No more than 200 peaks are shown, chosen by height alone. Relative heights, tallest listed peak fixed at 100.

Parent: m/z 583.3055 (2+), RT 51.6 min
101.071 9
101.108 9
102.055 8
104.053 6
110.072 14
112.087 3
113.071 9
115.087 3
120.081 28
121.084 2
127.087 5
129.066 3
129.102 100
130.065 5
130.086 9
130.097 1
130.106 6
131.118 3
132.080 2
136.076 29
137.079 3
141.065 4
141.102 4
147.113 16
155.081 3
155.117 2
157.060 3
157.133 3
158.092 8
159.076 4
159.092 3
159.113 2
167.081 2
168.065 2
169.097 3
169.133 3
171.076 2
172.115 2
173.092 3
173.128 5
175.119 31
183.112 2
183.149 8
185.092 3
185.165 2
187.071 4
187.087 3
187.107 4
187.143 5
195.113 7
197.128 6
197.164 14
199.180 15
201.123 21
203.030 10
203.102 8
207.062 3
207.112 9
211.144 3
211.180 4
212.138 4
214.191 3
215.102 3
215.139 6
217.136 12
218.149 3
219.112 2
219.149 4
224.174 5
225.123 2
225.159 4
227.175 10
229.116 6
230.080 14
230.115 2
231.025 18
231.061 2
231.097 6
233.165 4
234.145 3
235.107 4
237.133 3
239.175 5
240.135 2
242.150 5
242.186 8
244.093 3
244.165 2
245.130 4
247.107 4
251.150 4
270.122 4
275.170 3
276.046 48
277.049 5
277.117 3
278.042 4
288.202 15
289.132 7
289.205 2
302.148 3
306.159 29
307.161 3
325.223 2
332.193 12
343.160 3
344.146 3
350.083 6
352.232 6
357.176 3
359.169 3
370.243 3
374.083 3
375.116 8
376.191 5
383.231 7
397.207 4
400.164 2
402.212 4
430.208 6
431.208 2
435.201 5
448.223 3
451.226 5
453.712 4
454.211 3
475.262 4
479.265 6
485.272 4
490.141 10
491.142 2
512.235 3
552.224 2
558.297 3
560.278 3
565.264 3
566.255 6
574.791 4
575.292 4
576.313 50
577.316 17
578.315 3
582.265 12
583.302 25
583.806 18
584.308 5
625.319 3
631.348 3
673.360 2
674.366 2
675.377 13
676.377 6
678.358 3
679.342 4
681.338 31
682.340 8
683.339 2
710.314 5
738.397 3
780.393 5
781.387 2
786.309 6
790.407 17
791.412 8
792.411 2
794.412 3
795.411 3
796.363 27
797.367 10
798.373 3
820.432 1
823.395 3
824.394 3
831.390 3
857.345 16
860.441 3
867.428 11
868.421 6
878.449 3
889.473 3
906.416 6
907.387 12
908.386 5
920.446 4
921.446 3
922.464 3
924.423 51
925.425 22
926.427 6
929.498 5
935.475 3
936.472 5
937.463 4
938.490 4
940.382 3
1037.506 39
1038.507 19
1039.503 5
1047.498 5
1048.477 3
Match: KLQDVFEMR 99%
PTMs: none
Molecular formula: C51H84N14O15S
Calculated monoisotopic mass: 1164.5961 Da
Intensity explained: 33%
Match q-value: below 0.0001
Species: Drosophila melanogaster
Measured neutral mass: 1164.596 Da
Peak annotations: 924.423 = y7, 1037.506 = y8, 175.119 = y1, 681.338 = y5, 306.159 = y2, 120.081 = immonium F, 796.363 = y6, 583.302 = parent^2+, 925.425 = y7 M+1, 1038.507 = y8 M+1, 583.806 = parent^2+ M+1, 907.387 = y7-17, 797.367 = y6 M+1, 101.108 = a1, 101.071 = immonium Q, 682.340 = y5 M+1, 158.092 = y1-17, 242.186 = b2, 102.055 = immonium E, 289.132 = y2-17, 104.053 = immonium M, 906.416 = y7-18, 352.232 = b3-18, 926.427 = y7 M+2, 1039.503 = y8 M+2, 435.201 = y3, 908.386 = y7-17 M+1, 224.174 = b2-18, 584.308 = parent^2+ M+2, 453.712 = y7-18^2+, 485.272 = b4, 225.159 = b2-17, 574.791 = parent-17^2+, 575.292 = parent-17^2+ M+1, 343.160 = QDV internal, 307.161 = y2 M+1, 112.087 = immonium R-17, 370.243 = b3, 357.176 = LQD internal, 860.441 = b7, 214.191 = a2, 454.211 = y7-18^2+ M+1, 798.373 = y6 M+2, 683.339 = y5 M+2, 121.084 = immonium F M+1

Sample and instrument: Taxonomy: Drosophila melanogaster. Peptides were produced with trypsin as the protease. Which instrument and fragmentation? Q Exactive and HCD.